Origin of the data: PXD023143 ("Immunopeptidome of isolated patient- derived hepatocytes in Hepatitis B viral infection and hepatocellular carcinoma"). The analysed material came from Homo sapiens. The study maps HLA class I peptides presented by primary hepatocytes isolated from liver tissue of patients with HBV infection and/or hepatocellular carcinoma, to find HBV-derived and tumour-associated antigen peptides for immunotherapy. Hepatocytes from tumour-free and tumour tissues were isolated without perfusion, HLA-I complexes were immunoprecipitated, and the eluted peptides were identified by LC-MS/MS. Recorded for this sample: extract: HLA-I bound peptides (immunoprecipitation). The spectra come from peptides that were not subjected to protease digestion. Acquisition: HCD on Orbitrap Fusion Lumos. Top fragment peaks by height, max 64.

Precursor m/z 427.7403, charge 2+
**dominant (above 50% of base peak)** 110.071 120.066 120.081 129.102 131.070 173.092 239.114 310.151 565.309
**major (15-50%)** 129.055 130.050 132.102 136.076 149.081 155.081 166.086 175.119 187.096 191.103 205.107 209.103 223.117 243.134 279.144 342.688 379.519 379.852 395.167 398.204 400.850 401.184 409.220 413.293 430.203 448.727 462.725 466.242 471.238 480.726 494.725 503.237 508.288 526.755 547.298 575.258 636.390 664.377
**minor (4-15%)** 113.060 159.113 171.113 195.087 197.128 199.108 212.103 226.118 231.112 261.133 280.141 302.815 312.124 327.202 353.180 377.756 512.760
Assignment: THAVVGVAT, confident, 99%
Modified residues: none
Elemental formula: C37H63N11O12
Precursor error: +0.3 ppm
Share of listed intensity explained: 31%
Bonds covered: 7 of 8
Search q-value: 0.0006
Order not shown by the fragments: T1-H2
What each peak is:
* 110.07 = Imm-H
* 120.07 = y1
* 173.09 = y2-H2O
* 191.10 = y2
* 239.11 = b2
* 310.15 = b3
* 327.20 = internal AVVG
* 409.22 = b4
* 508.29 = b5
* 547.30 = b6-H2O
* 565.31 = b6
* 664.38 = b7